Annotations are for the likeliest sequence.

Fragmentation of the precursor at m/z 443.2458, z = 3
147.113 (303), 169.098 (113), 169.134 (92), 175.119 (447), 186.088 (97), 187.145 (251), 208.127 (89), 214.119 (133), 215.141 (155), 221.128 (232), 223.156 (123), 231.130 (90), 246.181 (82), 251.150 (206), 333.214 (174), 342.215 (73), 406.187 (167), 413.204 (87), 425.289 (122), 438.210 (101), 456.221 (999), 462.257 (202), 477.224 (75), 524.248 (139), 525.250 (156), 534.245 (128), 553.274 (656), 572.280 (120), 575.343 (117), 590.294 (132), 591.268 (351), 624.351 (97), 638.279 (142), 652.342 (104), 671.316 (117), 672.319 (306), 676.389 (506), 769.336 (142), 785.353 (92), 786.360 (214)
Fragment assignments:
147.11  y1 +K
246.18  y2 +V
333.21  y3 +S
462.26  y4 +E
575.34  y5 +I
676.39  y6 +T
456.22  b4
553.27  b5 +P
652.34  b6 +V
438.21  b4-H2O
624.35  a6
187.15  int(TI-CO)
215.14  int(TI)
413.20  int(DPVT)
Match: RPSDPVTIESVK
Conf.: 99%
Molecular formula: C57H98N16O20 | Precursor mass error: +0.9 ppm | Bond coverage: 8 of 11 | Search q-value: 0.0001 | Protein match: Peroxisomal multifunctional enzyme type 2 (101745499, A0A8R2AN00) | Organism: Bombyx mori

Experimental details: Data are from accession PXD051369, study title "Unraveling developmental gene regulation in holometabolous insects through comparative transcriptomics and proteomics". This one is from Bombyx mori. Sample details: material: whole animal; time: egg, freshly laid (white); stage: egg. Cleavage enzyme: trypsin. Fragment spectra were generated by HCD and measured on Orbitrap Exploris 480.